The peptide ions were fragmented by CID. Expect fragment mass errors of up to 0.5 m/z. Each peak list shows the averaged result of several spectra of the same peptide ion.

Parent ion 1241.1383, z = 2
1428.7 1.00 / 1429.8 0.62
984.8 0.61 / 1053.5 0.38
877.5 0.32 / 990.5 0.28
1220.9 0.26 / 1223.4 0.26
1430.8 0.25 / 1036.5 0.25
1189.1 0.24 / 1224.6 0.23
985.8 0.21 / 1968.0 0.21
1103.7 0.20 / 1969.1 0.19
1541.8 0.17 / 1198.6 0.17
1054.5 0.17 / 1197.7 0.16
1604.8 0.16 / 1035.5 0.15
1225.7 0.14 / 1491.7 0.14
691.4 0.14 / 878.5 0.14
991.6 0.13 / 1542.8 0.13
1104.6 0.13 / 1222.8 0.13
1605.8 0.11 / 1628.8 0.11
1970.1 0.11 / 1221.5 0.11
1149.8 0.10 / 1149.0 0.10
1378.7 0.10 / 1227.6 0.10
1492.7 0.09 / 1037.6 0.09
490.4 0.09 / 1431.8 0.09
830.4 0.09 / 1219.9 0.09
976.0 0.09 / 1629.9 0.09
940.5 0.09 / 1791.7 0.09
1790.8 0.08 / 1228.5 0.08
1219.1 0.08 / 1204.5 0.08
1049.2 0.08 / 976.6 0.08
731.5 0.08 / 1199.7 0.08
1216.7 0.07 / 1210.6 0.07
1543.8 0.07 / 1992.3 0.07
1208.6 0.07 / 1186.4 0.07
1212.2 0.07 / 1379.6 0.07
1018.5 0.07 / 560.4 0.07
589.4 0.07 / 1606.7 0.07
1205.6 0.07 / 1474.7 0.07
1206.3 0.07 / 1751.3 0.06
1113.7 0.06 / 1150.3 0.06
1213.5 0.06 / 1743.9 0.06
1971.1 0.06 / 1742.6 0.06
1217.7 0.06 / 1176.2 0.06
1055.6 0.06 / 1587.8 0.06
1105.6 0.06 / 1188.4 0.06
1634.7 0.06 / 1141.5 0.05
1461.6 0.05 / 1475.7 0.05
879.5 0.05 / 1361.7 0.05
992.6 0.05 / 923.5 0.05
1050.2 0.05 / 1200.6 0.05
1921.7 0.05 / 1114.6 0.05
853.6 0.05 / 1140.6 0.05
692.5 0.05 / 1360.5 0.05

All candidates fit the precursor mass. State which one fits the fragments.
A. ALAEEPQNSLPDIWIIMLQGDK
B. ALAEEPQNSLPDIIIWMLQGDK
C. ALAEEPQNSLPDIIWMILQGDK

Option B: ALAEEPQNSLPDIIIWMLQGDK.

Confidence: very high
Fragment annotation:
mz,ion
560.4,y5
691.4,y6
877.5,y7
990.5,y8
1103.7,y9
1216.7,y10
1428.7,y12
1541.8,y13
1628.8,y14
1968.0,y17
984.8,y17^2
1049.2,y18^2
1113.7,y19^2
1149.0,y20^2
940.5,b9
1053.5,b10
1378.7,b13
1491.7,b14
1604.8,b15
1790.8,b16
1198.6,y10-18
923.5,b9-17
1035.5,b10-18
1036.5,b10-17
1361.7,b13-17
1474.7,b14-17
1587.8,b15-17
692.5,y6 iso1
878.5,y7 iso1
991.6,y8 iso1
1037.6,b10-17 iso1
1054.5,b10 iso1
1104.6,y9 iso1
1217.7,y10 iso1
1379.6,b13 iso1
1429.8,y12 iso1
1475.7,b14-17 iso1
1492.7,b14 iso1
1542.8,y13 iso1
1605.8,b15 iso1
1629.9,y14 iso1
1791.7,b16 iso1
1969.1,y17 iso1